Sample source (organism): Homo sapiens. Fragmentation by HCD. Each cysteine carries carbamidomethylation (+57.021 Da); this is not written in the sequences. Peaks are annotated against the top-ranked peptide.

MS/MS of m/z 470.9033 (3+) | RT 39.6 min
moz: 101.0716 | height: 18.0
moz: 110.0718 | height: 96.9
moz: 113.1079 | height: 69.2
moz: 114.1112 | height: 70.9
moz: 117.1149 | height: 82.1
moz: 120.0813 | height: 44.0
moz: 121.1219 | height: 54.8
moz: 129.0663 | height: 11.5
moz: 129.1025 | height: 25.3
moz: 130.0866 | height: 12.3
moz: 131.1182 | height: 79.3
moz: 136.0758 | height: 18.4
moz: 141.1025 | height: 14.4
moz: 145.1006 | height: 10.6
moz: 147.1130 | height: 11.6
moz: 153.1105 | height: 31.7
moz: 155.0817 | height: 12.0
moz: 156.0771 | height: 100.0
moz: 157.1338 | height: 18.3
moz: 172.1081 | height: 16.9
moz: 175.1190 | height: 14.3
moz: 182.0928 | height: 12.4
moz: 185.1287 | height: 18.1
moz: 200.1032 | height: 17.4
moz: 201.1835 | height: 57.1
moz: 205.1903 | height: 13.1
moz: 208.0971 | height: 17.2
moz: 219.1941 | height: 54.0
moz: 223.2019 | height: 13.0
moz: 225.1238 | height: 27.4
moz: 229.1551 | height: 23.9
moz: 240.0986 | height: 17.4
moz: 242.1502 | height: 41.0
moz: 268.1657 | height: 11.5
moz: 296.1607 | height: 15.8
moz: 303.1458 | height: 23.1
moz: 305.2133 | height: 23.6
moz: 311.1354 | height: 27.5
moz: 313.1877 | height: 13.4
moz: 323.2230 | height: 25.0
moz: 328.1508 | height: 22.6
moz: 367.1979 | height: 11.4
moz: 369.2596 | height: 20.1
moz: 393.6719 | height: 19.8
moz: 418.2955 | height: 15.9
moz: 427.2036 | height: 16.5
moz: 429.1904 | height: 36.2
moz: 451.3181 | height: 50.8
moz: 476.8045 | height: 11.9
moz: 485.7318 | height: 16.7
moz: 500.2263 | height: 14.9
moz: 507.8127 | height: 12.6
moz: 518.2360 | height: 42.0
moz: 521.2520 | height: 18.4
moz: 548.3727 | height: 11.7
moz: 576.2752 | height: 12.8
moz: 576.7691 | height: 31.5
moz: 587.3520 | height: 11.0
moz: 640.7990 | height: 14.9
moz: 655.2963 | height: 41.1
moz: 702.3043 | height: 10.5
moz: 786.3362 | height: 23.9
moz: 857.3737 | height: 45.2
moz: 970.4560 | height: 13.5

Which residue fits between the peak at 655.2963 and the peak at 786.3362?
Gap: 131.0399 | Match: methionine (M) | Residue mass: 131.0405

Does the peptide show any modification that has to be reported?
Modifications to report: none.

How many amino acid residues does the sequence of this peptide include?
The peptide is 12 residues long.

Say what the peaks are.
101.0716 is Q immonium, 110.0718 is H immonium, 120.0813 is F immonium, 156.0771 is y1, 225.1238 is b2-NH3, 242.1502 is b2, 303.1458 is y2, 313.1877 is internal QAI, 328.1508 is y5²⁺, 393.6719 is y6²⁺, 429.1904 is y7²⁺, 485.7318 is y8²⁺, 500.2263 is y4-H2O, 518.2360 is y4, 521.2520 is y9²⁺, 576.2752 is y10-H2O²⁺, 576.7691 is y10-NH3²⁺, 640.7990 is y11-NH3²⁺, 655.2963 is y5, 786.3362 is y6, 857.3737 is y7, 970.4560 is y8

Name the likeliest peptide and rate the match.
LQQAIAMHSQFH
How sure: 99%

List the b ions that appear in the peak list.
b2.

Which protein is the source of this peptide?
Vacuolar protein sorting-associated protein 37A (VPS37A, Q8NEZ2), residues 383 to 394.

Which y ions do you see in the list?
y1, y2, y4, y5, y6, y7, y8 and y9.